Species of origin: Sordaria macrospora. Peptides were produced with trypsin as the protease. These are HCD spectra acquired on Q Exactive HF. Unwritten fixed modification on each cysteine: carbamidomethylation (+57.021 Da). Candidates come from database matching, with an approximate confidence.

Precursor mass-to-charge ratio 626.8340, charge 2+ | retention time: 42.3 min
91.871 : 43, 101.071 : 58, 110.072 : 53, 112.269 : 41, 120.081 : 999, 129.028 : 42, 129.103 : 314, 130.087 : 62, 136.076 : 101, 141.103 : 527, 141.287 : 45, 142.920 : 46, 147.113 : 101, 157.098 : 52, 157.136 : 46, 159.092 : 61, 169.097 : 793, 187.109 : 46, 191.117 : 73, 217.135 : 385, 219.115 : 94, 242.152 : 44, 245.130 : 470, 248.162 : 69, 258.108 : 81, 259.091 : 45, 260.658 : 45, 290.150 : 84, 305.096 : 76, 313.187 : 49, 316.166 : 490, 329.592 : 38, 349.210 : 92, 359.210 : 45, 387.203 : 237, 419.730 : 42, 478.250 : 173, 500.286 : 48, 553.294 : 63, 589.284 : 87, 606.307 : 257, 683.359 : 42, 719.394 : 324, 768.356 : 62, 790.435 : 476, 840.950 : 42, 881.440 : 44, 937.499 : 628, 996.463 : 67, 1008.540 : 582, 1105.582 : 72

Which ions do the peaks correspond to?
101.071 = imm Q, 120.081 = imm F, 129.103 = y1-H2O, 130.087 = y1-NH3, 141.103 = PA-CO internal, 147.113 = y1, 169.097 = PA internal, 191.117 = AF-CO internal, 217.135 = a2, 219.115 = AF internal, 242.152 = IQ internal, 245.130 = b2, 248.162 = y2, 258.108 = QE internal, 290.150 = AFA internal, 313.187 = AIQ internal, 316.166 = b3, 349.210 = y3, 387.203 = y7-NH3++, 478.250 = y4, 500.286 = PAFAI internal, 553.294 = y10++, 589.284 = y5-NH3, 606.307 = y5, 719.394 = y6, 790.435 = y7, 937.499 = y8, 1008.540 = y9, 1105.582 = y10

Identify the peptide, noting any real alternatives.
FPAFAIQETTK
ID confidence: firm

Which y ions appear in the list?
y1, y2, y3, y4, y5, y6, y7, y8, y9 and y10.

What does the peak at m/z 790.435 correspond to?
The ion observed at m/z 790.435 is y7. It represents the last 7 residues (AIQETTK), charge 1+.

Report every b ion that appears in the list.
b2 and b3.